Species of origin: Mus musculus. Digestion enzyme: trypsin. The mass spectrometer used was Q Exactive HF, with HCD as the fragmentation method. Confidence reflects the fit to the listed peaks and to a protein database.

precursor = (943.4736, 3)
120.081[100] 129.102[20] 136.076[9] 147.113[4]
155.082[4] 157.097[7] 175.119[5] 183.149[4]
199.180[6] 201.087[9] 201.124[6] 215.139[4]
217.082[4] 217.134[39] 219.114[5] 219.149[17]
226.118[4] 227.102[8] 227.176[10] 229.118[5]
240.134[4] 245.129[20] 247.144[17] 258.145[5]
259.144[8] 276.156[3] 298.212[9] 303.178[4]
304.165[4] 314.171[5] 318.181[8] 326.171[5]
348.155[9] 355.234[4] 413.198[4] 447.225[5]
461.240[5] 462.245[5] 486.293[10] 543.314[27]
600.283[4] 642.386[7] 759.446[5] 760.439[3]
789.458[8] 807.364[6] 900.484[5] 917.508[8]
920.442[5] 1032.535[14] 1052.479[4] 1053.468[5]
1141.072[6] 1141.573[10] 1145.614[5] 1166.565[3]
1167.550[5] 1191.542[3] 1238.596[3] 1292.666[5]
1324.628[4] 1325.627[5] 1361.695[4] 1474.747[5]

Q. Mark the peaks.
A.
| m/z | ion |
|---|---|
| 120.081 | F immonium |
| 129.102 | a2 |
| 147.113 | y1 |
| 155.082 | int. GP |
| 157.097 | b2 |
| 201.124 | int. LS |
| 217.082 | int. SE |
| 217.134 | int. FP-CO |
| 219.149 | int. VF-CO |
| 227.102 | int. PE |
| 229.118 | int. EV |
| 245.129 | int. FP |
| 247.144 | int. VF |
| 258.145 | y2-H2O |
| 276.156 | y2 |
| 304.165 | b3 |
| 326.171 | int. PEV |
| 486.293 | y4 |
| 543.314 | y5 |
| 642.386 | y6 |
| 789.458 | y7 |
| 900.484 | y8-NH3 |
| 917.508 | y8 |
| 1032.535 | y9 |
| 1141.072 | y20++ |
| 1141.573 | y20++ M+1 |
| 1145.614 | y10 |
| 1361.695 | y12 |

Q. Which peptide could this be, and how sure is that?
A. GVFPFPEVSQHELSEIN(+0.98)QFVGPLEK, 0.99